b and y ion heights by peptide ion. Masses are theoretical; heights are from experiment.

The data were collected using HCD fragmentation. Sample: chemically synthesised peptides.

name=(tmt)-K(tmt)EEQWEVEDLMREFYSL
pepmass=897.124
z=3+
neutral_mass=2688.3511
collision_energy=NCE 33
           m/e  rel. int. [%]            Ion
============================================
        132.10            6.0             y1
        219.13           22.0             y2
        294.22            3.0          b1^2+
        358.74           12.0          b2^2+
        382.20            3.0             y3
        423.26           27.0          b3^2+
        487.29           47.0          b4^2+
        580.33           33.0          b5^2+
        587.43            3.0             b1
        644.85          100.0          b6^2+
        694.38           33.0          b7^2+
        758.91           26.0          b8^2+
        814.41            8.0             y6
        816.42           67.0          b9^2+
        845.51            5.0             b3
        872.96           17.0         b10^2+
        938.48            4.0         b11^2+
        945.45            9.0             y7
        973.57            9.0             b4
       1016.53            2.0         b12^2+
       1058.53           27.0             y8
       1081.05            4.0         b13^2+
       1154.59           12.0         b14^2+
       1173.56           12.0             y9
       1236.12           11.0         b15^2+
       1279.64            2.0         b16^2+
       1288.69            4.0             b6
       1302.60           17.0            y10
       1401.67           14.0            y11
       1530.71            4.0            y12
       1716.79            3.0            y13
//

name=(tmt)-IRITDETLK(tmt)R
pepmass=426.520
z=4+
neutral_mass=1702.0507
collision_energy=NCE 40
           m/e  rel. int. [%]            Ion
============================================
        175.12           71.0             y1
        250.18           29.0          b2^2+
        266.69            2.0          y2^2+
        323.23            6.0          y3^2+
        343.25           30.0             b1
        357.25            4.0          b4^2+
        373.76           32.0          y4^2+
        414.76          100.0          b5^2+
        438.28           55.0          y5^2+
        454.28            2.0          y9^3+
        479.28           40.0          b6^2+
        495.79           34.0          y6^2+
        499.36            3.0             b2
        510.32           28.0          b9^3+
        529.81           20.0          b7^2+
        546.32           36.0          y7^2+
        586.35            7.0          b8^2+
        602.86           14.0          y8^2+
        828.51            5.0             b5
        957.56            2.0             b6
       1058.60            2.0             b7
       1171.69            1.0             b8
//

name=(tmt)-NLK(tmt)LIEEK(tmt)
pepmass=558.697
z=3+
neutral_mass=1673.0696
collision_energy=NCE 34
           m/e  rel. int. [%]            Ion
============================================
        344.21           26.7             b1
        376.28           33.3             y1
        407.78           60.0          b3^2+
        457.30           13.3             b2
        464.32          100.0          b4^2+
        505.32           40.0             y2
        520.87           93.3          b5^2+
        585.39           60.0          b6^2+
        609.40           33.3          y6^2+
        634.36           66.7             y3
        649.91           26.7          b7^2+
        665.94           33.3          y7^2+
        747.45           26.7             y4
        860.53           13.3             y5
//

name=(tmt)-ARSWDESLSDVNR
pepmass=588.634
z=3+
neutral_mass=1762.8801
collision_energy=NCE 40
           m/e  rel. int. [%]            Ion
============================================
        175.12          100.0             y1
        229.16           19.0          b2^2+
        272.67            9.0          b3^2+
        289.16            9.0             y2
        301.21            9.0             b1
        365.71            4.0          b4^2+
        388.23           94.0             y3
        423.23           92.0          b5^2+
        457.31            3.0             b2
        487.75           26.0          b6^2+
        503.26           16.0             y4
        531.26           38.0          b7^2+
        544.34            5.0             b3
        587.81           16.0          b8^2+
        590.29           52.0             y5
        631.32           13.0          b9^2+
        688.84           94.0         b10^2+
        703.37           28.0             y6
        730.42            3.0             b4
        790.41           34.0             y7
        795.39           12.0         b12^2+
        845.45           10.0             b5
        919.45           33.0             y8
        974.49            6.0             b6
       1034.47           13.0             y9
       1061.52            7.0             b7
       1174.61            2.0             b8
       1220.55           11.0            y10
       1307.59            6.0            y11
       1376.66            7.0            b10
//

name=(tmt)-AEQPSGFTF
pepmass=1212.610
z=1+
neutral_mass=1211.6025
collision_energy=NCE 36
           m/e  rel. int. [%]            Ion
============================================
        166.09            1.0             y1
        267.13            5.0             y2
        301.21           37.0             b1
        430.25          100.0             b2
        558.31           66.0             b3
        655.36            7.0             b4
        742.39           11.0             b5
        799.41           14.0             b6
        946.48            7.0             b7
       1047.53            1.0             b8
//

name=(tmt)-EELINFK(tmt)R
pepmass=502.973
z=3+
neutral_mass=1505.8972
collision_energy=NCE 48
           m/e  rel. int. [%]            Ion
============================================
        175.12           43.0             y1
        340.23            2.0          y3^2+
        359.21           38.0             b1
        397.25            2.0          y4^2+
        453.79            2.0          y5^2+
        488.26          100.0             b2
        510.33            3.0          y6^2+
        532.38            1.0             y2
        574.85            3.0          y7^2+
        601.34           41.0             b3
        714.42            9.0             b4
        793.49            3.0             y4
        828.47            7.0             b5
        906.57            2.0             y5
        975.53            2.0             b6
//

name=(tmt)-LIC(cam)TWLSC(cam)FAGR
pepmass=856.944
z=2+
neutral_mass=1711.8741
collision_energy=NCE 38
           m/e  rel. int. [%]            Ion
============================================
        175.12           25.9             y1
        232.14            6.9             y2
        303.18            8.6             y3
        343.25          100.0             b1
        450.25           10.3             y4
        456.34           43.1             b2
        610.28            6.9             y5
        616.37           20.7             b3
        697.31           15.5             y6
        717.42           29.3             b4
        810.39           15.5             y7
        903.50           25.9             b5
        996.47           15.5             y8
       1016.58           15.5             b6
       1097.52           15.5             y9
       1103.61            8.6             b7
       1257.55           31.0            y10
       1263.64            3.4             b8
       1370.63           27.6            y11
       1538.77            3.4            b11
//

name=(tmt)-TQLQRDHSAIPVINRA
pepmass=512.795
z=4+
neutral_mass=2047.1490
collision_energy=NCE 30
           m/e  rel. int. [%]            Ion
============================================
        335.21           54.0          y6^2+
        360.20            5.0             y3
        370.21            9.0          b7^3+
        391.75            2.0          y7^2+
        399.22           26.0          b8^3+
        422.90           22.0          b9^3+
        460.59            3.0         b10^3+
        473.28           35.0             y4
        486.28            7.0          b6^2+
        554.81           13.0          b7^2+
        572.35           20.0             y5
        598.32           17.0          b8^2+
        633.84          100.0          b9^2+
        669.40           91.0             y6
        690.38           48.0         b10^2+
        782.49            1.0             y7
//

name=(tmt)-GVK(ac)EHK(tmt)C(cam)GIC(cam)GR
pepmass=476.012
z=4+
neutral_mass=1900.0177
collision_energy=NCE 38
           m/e  rel. int. [%]            Ion
============================================
        175.12           50.0             y1
        386.26           30.0             b2
        392.17           22.0             y3
        393.91           21.0          b6^3+
        406.21           31.0          y8^3+
        411.74           29.0          b5^2+
        466.26           39.0          b8^3+
        540.29          100.0          y7^2+
        556.37           57.0             b3
        562.28           48.0             y5
        608.82           59.0          y8^2+
        673.34           20.0          y9^2+
        685.41           75.0             b4
        722.31           65.0             y6
        758.39           23.0         y10^2+
//

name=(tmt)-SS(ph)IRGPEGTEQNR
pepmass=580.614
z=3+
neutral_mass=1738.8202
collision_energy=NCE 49
           m/e  rel. int. [%]            Ion
============================================
        175.12          100.0             y1
        317.20           31.0             b1
        417.22           34.0             y3
        546.26           12.0             y4
        572.28            3.0         y10^2+
        647.31           10.0             y5
        704.33           52.0             y6
        753.39            6.0             b4
        833.37           19.0             y7
        930.43           14.0             y8
        987.45           31.0             y9
//

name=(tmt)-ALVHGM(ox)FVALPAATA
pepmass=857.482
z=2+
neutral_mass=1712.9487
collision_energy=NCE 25
           m/e  rel. int. [%]            Ion
============================================
        262.14            5.0             y3
        301.21            6.0             b1
        430.23           81.0             y5
        501.28           15.0          b7^2+
        513.36            5.0             b3
        543.31           11.0             y6
        550.81           26.0          b8^2+
        586.33          100.0          b9^2+
        642.87           94.0         b10^2+
        650.42            6.0             b4
        691.40            6.0         b11^2+
        726.92           19.0         b12^2+
        762.43           19.0         b13^2+
        812.96           15.0         b14^2+
       1001.54            4.0             b7
       1100.61            9.0             b8
       1171.65           15.0             b9
       1284.73           52.0            b10
//

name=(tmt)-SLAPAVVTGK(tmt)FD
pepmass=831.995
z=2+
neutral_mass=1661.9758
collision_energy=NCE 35
           m/e  rel. int. [%]            Ion
============================================
        317.20           37.0             b1
        430.29           65.0             b2
        501.32          100.0             b3
        581.84            1.0          y9^2+
        598.38            3.0             b4
        638.37            7.0             y3
        669.41           16.0             b5
        691.94           20.0         b10^2+
        695.39           19.0             y4
        765.48           12.0         b11^2+
        768.48           21.0             b6
        796.44           30.0             y5
        867.55           14.0             b7
        895.51           24.0             y6
        968.60            6.0             b8
        994.58           10.0             y7
       1025.62            2.0             b9
       1065.61            7.0             y8
       1162.67           72.0             y9
       1233.70           17.0            y10
       1346.79            6.0            y11
//

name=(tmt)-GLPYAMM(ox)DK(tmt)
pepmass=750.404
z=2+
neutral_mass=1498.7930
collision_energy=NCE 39
           m/e  rel. int. [%]            Ion
============================================
        287.19           97.0             b1
        376.28           84.0             y1
        400.28          100.0             b2
        491.30           16.0             y2
        497.33            6.0             b3
        550.77            2.0          y7^2+
        638.34            1.0             y3
        660.39           17.0             b4
        731.43           17.0             b5
        769.38            2.0             y4
        840.42            1.0             y5
        862.47            5.0             b6
       1100.53            3.0             y7
       1124.53            1.0             b8
//

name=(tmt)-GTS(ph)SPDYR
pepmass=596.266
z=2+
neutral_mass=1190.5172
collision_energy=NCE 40
           m/e  rel. int. [%]            Ion
============================================
        175.12           12.0             y1
        287.19            3.0             b1
        338.18          100.0             y2
        388.24            3.0             b2
        550.26            2.0             y4
        637.29            3.0             y5
        854.35            2.0             b6
//